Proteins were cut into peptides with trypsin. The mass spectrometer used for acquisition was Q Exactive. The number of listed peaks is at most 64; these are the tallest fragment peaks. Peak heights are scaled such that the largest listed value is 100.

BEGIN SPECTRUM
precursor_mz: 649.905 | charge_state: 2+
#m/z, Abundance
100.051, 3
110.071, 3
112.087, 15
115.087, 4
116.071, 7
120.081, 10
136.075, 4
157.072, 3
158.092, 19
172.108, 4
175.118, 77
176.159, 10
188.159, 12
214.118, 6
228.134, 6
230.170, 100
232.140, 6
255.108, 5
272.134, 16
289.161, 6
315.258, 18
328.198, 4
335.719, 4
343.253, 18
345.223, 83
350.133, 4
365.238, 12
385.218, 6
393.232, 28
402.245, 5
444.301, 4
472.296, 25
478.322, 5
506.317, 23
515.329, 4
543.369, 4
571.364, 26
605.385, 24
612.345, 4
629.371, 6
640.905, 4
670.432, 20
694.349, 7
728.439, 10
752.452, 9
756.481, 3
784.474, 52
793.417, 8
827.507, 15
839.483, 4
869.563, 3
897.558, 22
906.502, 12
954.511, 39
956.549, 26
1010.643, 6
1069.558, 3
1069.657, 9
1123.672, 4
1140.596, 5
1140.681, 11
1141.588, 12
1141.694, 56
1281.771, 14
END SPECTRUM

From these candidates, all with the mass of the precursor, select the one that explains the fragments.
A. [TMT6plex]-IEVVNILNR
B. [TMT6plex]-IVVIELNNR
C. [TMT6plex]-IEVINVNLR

Answer: A ([TMT6plex]-IEVVNILNR).

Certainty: almost certain, 99%
Ion assignments: 175.118 [y_1 +R]; 289.161 [y_2 +N]; 402.245 [y_3 +L]; 515.329 [y_4 +I]; 629.371 [y_5 +N]; 728.439 [y_6 +V]; 827.507 [y_7 +V]; 956.549 [y_8 +E]; 343.253 [b_1 +[TMT6plex]-I]; 472.296 [b_2 +E]; 571.364 [b_3 +V]; 670.432 [b_4 +V]; 784.474 [b_5 +N]; 897.558 [b_6 +I]; 1010.643 [b_7 +L]; 158.092 [y_1-NH3]; 272.134 [y_2-NH3]; 385.218 [y_3-NH3]; 612.345 [y_5-NH3]; 315.258 [a_1]; 444.301 [a_2]; 543.369 [a_3]; 756.481 [a_5]; 869.563 [a_6]; 112.087 [Imm-R-NH3]; 230.170 [tag ion]